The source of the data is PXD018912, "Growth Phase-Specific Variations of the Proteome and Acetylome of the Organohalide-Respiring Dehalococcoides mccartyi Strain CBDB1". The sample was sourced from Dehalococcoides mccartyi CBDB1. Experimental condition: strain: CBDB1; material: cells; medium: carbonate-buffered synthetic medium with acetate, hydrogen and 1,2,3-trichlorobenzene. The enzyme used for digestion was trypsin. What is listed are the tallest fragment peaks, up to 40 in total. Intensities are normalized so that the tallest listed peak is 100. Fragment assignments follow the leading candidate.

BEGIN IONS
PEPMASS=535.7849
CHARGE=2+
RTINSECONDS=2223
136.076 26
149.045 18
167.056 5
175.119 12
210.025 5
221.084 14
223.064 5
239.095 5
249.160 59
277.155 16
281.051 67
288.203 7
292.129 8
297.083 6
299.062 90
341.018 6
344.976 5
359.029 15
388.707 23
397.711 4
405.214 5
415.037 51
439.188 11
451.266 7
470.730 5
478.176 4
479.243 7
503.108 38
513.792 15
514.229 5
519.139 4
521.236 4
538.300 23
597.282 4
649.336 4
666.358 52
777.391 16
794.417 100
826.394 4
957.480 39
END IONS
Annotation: 136.076 (imm. Y); 175.119 (y1); 249.160 (a2); 277.155 (b2); 288.203 (y2); 292.129 (int YQ); 388.707 (y6-H2O++); 397.711 (y6++); 405.214 (b3); 451.266 (y3); 470.730 (y7-NH3++); 479.243 (y7++); 538.300 (y4); 649.336 (y5-NH3); 666.358 (y5); 777.391 (y6-NH3); 794.417 (y6); 957.480 (y7)
Interpretation: IYQQSYLR
Match probability: 99%
Molecular formula: C49H75N13O14
Mass error: -0.4 ppm
Share of listed intensity explained: 52%
Source protein: DNA gyrase subunit B (gyrB, A0A916KK81)
Neutral mass: 1069.555 Da
Residues the ladder does not order: none